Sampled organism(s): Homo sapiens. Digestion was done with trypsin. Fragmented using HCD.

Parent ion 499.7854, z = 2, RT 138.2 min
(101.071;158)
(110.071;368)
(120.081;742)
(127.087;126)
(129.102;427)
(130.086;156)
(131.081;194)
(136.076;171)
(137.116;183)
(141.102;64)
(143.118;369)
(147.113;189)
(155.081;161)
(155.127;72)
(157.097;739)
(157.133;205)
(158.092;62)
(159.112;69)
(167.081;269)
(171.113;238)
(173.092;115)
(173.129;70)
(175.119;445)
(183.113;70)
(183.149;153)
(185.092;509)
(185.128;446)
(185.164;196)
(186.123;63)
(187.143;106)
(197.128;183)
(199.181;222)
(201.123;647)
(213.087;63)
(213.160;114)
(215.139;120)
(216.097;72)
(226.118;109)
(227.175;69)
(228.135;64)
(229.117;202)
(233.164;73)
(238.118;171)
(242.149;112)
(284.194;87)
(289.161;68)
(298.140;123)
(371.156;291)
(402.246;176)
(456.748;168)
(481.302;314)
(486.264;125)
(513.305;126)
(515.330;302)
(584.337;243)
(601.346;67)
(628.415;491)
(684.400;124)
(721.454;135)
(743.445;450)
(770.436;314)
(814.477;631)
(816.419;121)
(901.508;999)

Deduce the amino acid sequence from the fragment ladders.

The precursor m/z of 499.7854 at charge 2+ translates to a neutral mass of 997.556 Da.

y ladder as read from the C-terminus, with water plus a proton (19.018) as the base:
y1 175.119: +156.101 = R
y2 289.161: +114.042 = N
y3 402.246: +113.085 = L/I
y4 515.330: +113.084 = L/I
y5 628.415: +113.085 = L/I
y6 743.445: +115.030 = D
y7 814.477: +71.032 = A
y8 901.508: +87.031 = S
Gap from the last y ion to MH+: 97.06 = P

b series | from N-terminus | start H+ (1.007):
b2 185.092: +184.085 = maybe P + S; order not shown
b? 371.156: +186.064 = maybe W, or A + D, or E + G; order not shown

The peptide comes out as PSADLILNR, calculated mass 997.556 Da. The steps do not tell L from I, so the letters chosen there are not shown by the ladders.

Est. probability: 99%
Fragment annotation: a2 = 157.10, y1-NH3 = 158.09, b2-H2O = 167.08, y1 = 175.12, b2 = 185.09, a3 = 228.14, b3-H2O = 238.12, y2 = 289.16, b4 = 371.16, y3 = 402.25, y4 = 515.33, y5 = 628.42, y6 = 743.45, y7 = 814.48, y8 = 901.51